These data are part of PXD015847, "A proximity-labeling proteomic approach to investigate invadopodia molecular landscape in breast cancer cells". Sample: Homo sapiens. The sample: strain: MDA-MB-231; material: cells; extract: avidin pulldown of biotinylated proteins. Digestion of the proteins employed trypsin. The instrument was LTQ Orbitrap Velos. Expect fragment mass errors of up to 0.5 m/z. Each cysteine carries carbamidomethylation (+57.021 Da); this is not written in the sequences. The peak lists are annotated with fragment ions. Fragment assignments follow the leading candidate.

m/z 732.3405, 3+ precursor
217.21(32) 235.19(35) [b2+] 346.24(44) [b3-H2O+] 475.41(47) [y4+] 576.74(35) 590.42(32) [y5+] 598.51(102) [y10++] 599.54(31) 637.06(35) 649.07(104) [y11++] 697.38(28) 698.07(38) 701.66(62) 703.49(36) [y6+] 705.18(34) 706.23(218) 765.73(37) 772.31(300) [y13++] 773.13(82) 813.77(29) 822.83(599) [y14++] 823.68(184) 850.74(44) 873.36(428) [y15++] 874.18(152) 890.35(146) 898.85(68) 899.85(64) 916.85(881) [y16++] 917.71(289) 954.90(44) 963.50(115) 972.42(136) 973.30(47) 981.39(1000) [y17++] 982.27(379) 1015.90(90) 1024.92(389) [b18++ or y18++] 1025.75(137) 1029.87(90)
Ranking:
- FSESTTVFTGQCFIDRN[+0.9840]GK (very likely)
Modified residues: deamidation on N17
Chemical formula: C95H143N25O33S
Calculated mass: 2194.0001 Da
Error: -0.2 ppm
Matched intensity: 60%
From protein: Avidin (AVD, P02701)
Position in protein: 96-114
Organism: Gallus gallus
Measured neutral mass: 2194.000 Da
Stretches of unproven order: F1-S2, V7-F8, G10-F13, R16-K19